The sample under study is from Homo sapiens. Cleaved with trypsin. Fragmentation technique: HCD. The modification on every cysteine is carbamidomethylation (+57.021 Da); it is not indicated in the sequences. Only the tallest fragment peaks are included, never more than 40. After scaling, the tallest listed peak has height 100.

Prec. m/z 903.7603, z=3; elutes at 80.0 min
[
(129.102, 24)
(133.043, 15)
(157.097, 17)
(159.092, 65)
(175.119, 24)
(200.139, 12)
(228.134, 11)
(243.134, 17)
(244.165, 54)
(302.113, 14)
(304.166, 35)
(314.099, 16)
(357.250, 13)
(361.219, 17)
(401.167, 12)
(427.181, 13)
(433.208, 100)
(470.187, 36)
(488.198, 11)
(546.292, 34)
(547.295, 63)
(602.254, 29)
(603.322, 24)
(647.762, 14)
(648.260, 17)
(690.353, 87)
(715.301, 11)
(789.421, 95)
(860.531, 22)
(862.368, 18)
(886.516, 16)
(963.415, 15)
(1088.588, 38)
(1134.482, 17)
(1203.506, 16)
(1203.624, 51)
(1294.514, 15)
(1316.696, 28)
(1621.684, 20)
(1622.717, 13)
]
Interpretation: [Carbamyl]-IFNHCFTGNCVIDWLVSNQSVR
Reliability: firm
Close rivals: none
Mods: carbamylation on the N-terminus | Chemical formula: C118H177N35O35S2 | Precursor mass error: +0.1 ppm | Intensity explained: 58% | Bonds covered: 15 of 21 | From protein: Pleckstrin (PLEK, P08567) | Measured neutral mass: 2708.259 Da
Interpreted peaks: y1 +R 175.12; y3 +SV 361.22; y5 +NQ 603.32; y6 +S 690.35; y7 +V 789.42; y9 +WL 1088.59; y10 +D 1203.62; y11 +I 1316.70; b1 +[Carbamyl]-I 157.10; b2 +F 304.17; b5 +NHC 715.30; b6 +F 862.37; b7 +T 963.42; b9 +GN 1134.48; b10 +C 1294.51; b10++ 647.76; b13 +VID 1621.68; a1 129.10; DW internal 302.11; Imm-C(cam) 133.04; Imm-W 159.09; b10++ iso1 648.26